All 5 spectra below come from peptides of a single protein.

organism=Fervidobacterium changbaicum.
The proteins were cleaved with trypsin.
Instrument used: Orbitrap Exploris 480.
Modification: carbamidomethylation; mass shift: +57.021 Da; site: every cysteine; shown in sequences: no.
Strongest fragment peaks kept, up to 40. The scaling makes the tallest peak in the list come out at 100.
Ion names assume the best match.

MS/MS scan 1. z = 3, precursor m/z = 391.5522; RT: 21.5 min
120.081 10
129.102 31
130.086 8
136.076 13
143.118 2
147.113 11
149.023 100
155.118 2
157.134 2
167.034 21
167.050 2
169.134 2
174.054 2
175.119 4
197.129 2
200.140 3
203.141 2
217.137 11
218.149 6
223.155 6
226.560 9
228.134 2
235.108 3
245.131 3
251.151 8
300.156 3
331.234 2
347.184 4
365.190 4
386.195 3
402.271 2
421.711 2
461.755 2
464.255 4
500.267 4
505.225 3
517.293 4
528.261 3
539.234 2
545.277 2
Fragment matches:
  147.113 y1
  218.149 y2
  331.234 y3
  402.271 y4
  517.293 y5
  461.755 y8^2
  251.151 b2
  365.190 b3
  528.261 b4
  386.195 b6^2
  421.711 b7^2
  129.102 y1-H2O
  130.086 y1-NH3
  200.140 y2-H2O
  500.267 y5-NH3
  347.184 b3-H2O
  223.155 a2
  300.156 internal-DAL
  136.076 imm. Y
Proposed sequence: HLNYKDALAK (almost certain)

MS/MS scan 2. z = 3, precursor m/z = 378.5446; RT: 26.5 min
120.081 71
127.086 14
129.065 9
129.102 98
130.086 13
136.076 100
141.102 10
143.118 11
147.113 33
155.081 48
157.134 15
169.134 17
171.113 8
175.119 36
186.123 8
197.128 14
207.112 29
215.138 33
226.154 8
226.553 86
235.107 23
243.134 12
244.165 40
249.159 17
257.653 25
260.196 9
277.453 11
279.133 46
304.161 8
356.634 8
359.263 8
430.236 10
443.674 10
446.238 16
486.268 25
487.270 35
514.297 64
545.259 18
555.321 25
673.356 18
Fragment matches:
  147.113 y1
  244.165 y2
  430.236 y4
  545.259 y5
  673.356 y6
  129.102 y1-H2O
  130.086 y1-NH3
  226.154 y2-H2O
  249.159 a2
  136.076 imm. Y
Proposed sequence: IYALKDGEPK (almost certain)

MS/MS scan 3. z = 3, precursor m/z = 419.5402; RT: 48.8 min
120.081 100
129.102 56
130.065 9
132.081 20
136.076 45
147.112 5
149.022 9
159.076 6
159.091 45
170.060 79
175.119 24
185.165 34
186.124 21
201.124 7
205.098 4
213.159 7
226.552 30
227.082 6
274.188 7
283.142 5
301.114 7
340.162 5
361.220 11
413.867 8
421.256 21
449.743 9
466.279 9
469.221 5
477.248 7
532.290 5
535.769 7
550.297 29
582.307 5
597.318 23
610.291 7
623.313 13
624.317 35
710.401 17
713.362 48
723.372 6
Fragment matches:
  175.119 y1
  274.188 y2
  421.256 y3
  550.297 y4
  713.362 y5
  449.743 y7^2
  535.769 y9^2
  532.290 y4-H2O
  413.867 prec-NH3^3
  186.124 internal-GK
  120.081 imm. F
  136.076 imm. Y
  159.091 imm. W
Proposed sequence: WGDGKYEFVR (almost certain)

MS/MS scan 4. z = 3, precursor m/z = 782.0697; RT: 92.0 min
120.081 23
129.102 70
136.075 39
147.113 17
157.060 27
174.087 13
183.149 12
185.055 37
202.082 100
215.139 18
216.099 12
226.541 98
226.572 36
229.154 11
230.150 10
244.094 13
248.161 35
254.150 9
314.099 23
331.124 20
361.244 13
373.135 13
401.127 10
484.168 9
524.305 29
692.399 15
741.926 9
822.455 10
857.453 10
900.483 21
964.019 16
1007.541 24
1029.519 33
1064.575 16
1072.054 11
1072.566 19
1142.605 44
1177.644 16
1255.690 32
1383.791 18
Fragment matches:
  147.113 y1
  248.161 y2
  361.244 y3
  524.305 y4
  900.483 y7
  1029.519 y8
  1142.605 y9
  1255.690 y10
  1383.791 y11
  692.399 y11^2
  741.926 y12^2
  964.019 y16^2
  1007.541 y17^2
  1072.054 y18^2
  202.082 b2
  331.124 b3
  129.102 y1-H2O
  230.150 y2-H2O
  185.055 b2-NH3
  314.099 b3-NH3
  401.127 b4-NH3
  174.087 a2
  215.139 internal-TL
  216.099 internal-NE-CO
  244.094 internal-NE
  136.075 imm. Y
Proposed sequence: SNESTLDDVKIIENYVYITK (almost certain)

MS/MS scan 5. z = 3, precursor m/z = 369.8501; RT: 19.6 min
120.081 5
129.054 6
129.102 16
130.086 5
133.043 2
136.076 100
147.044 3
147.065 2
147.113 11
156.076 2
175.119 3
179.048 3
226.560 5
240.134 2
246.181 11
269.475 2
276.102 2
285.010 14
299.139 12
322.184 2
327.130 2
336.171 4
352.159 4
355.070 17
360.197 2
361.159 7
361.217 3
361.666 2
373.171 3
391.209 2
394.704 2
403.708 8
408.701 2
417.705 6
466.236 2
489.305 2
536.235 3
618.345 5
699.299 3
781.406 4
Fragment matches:
  147.113 y1
  246.181 y2
  489.305 y4
  618.345 y5
  781.406 y6
  391.209 y6^2
  327.130 b2
  129.102 y1-H2O
  130.086 y1-NH3
  299.139 a2
  373.171 internal-EKD
  536.235 internal-YEKD
  136.076 imm. Y
Proposed sequence: YYYEKDVK (almost certain)

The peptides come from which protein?
Glycine--tRNA ligase beta subunit (glyS, A0ABX5QR21).

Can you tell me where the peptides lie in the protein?
SNESTLDDVKIIENYVYITK (95-114), WGDGKYEFVR (144-153), YYYEKDVK (323-330), IYALKDGEPK (408-417), HLNYKDALAK (607-616).

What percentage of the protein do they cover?
58 of 673 residues, which is 9%.